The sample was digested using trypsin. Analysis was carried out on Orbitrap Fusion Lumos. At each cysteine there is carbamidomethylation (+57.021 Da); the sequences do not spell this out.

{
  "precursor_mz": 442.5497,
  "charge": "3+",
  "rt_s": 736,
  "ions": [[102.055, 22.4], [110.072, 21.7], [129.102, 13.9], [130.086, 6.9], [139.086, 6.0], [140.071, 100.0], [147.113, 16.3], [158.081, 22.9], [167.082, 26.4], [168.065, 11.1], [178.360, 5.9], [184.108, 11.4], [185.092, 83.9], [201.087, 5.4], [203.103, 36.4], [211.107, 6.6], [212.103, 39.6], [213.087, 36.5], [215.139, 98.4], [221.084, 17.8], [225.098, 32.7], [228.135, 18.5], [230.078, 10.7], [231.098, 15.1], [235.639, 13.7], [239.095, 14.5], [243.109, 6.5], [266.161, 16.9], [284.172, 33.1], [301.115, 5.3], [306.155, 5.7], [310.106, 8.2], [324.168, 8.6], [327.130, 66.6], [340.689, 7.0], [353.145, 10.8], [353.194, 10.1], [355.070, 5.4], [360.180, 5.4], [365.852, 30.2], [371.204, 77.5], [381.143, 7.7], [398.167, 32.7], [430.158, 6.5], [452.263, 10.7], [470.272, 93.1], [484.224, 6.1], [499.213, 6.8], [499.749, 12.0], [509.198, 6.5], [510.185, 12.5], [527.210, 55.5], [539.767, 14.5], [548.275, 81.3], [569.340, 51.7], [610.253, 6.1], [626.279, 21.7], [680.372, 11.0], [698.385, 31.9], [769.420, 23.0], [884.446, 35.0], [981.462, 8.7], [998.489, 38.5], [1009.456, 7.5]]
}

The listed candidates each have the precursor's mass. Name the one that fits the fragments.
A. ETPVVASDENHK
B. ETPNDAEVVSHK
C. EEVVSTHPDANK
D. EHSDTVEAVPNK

Option B: ETPNDAEVVSHK. Counting the matched b and y ions gives 6 for A, 13 for B, 1 for C and 1 for D.

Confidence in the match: confident
Assignments:
* 102.055 = a1
* 110.072 = imm(H)
* 129.102 = y1-18
* 130.086 = y1-17
* 147.113 = y1
* 184.108 = internal PN-28
* 201.087 = internal AE
* 203.103 = a2
* 212.103 = internal PN
* 213.087 = b2-18
* 225.098 = internal SH
* 230.078 = internal ND
* 231.098 = b2
* 235.639 = y4^2
* 266.161 = y2-18
* 284.172 = y2
* 301.115 = internal NDA
* 306.155 = internal VSH-18
* 324.168 = internal VSH
* 327.130 = internal PND
* 340.689 = y6-18^2
* 353.194 = y3-18
* 365.852 = y10^3
* 371.204 = y3
* 398.167 = internal PNDA
* 430.158 = internal NDAE
* 452.263 = y4-18
* 470.272 = y4
* 499.749 = y9^2
* 527.210 = internal PNDAE
* 539.767 = y10-17^2
* 548.275 = y10^2
* 569.340 = y5
* 610.253 = b6-18
* 626.279 = internal PNDAEV
* 680.372 = y6-18
* 698.385 = y6
* 769.420 = y7
* 884.446 = y8
* 981.462 = y9-17
* 998.489 = y9